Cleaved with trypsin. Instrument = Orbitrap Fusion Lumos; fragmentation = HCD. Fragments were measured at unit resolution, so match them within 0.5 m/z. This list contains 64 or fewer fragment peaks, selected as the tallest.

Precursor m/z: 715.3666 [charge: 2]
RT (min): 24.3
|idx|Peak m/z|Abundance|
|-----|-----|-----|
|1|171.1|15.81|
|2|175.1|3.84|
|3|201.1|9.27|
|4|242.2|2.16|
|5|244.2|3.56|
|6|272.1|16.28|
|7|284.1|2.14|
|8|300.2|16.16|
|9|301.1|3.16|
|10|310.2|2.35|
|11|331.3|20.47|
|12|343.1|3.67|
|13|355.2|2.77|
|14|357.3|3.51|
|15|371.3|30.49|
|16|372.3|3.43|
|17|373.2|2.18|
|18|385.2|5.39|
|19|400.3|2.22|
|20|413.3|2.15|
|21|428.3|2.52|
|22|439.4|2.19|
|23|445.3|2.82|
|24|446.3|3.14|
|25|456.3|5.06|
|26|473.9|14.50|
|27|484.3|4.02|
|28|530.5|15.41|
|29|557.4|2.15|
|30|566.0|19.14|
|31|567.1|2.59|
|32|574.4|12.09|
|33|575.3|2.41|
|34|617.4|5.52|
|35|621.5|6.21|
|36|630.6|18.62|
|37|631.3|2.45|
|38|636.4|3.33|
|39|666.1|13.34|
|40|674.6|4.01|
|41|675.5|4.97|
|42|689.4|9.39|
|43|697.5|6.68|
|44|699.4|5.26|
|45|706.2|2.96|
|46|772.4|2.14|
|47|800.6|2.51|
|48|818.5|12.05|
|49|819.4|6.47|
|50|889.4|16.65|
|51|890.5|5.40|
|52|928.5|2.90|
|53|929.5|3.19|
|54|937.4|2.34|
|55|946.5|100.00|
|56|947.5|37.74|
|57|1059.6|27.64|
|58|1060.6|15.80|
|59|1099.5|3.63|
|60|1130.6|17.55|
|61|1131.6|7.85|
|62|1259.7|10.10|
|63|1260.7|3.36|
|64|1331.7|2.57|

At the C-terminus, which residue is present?
R = arginine.

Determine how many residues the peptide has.
14 residues in total.

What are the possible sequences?
VAEAIGAEDKDGVR
Est. probability: 99%
Could also be: nothing close

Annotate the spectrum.
171.1 b2
175.1 y1
272.1 a3
300.2 b3
331.3 y3
371.3 b4
372.3 b4 isotope
428.3 y4-18
445.3 y8^2+
446.3 y4
456.3 a5
473.9 y9^2+
484.3 b5
530.5 y10^2+
566.0 y11^2+
574.4 y5
575.3 y5 isotope
630.6 y12^2+
666.1 y13^2+
689.4 y6
818.5 y7
819.4 y7 isotope
889.4 y8
890.5 y8 isotope
928.5 y9-18
929.5 y9-17
946.5 y9
947.5 y9 isotope
1059.6 y10
1060.6 y10 isotope
1099.5 b11
1130.6 y11
1131.6 y11 isotope
1259.7 y12
1260.7 y12 isotope

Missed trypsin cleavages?
1 missed: after K10.

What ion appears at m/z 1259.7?
At m/z 1259.7 the ion is y12, which denotes the last 12 residues (EAIGAEDKDGVR), charge 1+.